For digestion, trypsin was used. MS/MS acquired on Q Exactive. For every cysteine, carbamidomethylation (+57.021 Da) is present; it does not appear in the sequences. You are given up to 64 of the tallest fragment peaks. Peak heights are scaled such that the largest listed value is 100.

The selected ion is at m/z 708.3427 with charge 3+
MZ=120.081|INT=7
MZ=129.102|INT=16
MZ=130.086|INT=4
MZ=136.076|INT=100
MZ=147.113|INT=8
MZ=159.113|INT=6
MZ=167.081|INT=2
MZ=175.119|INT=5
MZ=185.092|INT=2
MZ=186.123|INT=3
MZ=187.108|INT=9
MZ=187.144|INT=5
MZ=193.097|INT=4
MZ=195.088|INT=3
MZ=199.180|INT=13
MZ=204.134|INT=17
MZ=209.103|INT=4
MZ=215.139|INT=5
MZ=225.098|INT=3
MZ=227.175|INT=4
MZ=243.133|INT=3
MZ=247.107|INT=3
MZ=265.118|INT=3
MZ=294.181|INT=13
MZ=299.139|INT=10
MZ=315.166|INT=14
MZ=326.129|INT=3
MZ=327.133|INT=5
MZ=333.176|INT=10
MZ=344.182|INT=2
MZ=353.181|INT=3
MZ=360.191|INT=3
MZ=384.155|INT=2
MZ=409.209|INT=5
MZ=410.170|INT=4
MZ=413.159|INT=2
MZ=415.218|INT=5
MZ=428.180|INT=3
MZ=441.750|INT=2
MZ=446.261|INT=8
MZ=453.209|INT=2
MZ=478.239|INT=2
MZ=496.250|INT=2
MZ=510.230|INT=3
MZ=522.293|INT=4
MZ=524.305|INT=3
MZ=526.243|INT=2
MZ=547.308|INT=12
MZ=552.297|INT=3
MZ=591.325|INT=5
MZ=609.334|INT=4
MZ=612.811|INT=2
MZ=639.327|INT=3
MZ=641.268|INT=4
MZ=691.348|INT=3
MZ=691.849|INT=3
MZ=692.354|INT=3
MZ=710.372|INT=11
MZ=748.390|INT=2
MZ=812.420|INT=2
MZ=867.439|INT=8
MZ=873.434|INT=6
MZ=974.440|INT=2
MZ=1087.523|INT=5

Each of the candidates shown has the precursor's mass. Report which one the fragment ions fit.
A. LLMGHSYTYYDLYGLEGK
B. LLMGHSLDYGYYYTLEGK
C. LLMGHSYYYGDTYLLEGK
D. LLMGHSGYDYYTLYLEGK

The answer is B.

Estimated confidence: 0.99
Ions assigned: 147.113 [y1], 204.134 [y2], 333.176 [y3], 446.261 [y4], 547.308 [y5], 710.372 [y6], 873.434 [y7], 227.175 [b2], 552.297 [b5], 639.327 [b6], 867.439 [b8], 1087.523 [b10], 129.102 [y1-H2O], 130.086 [y1-NH3], 186.123 [y2-H2O], 187.108 [y2-NH3], 315.166 [y3-H2O], 692.354 [y6-H2O], 199.180 [a2], 524.305 [a5], 187.144 [internal TL-CO], 195.088 [internal GH], 215.139 [internal TL], 225.098 [internal HS], 243.133 [internal LE], 247.107 [internal YT-H2O], 265.118 [internal YT], 299.139 [internal YY-CO], 326.129 [internal MGH], 327.133 [internal YY], 344.182 [internal TLE], 384.155 [internal YGY], 410.170 [internal YYT-H2O], 413.159 [internal MGHS], 428.180 [internal YYT], 453.209 [internal HSLD], 136.076 [imm. Y]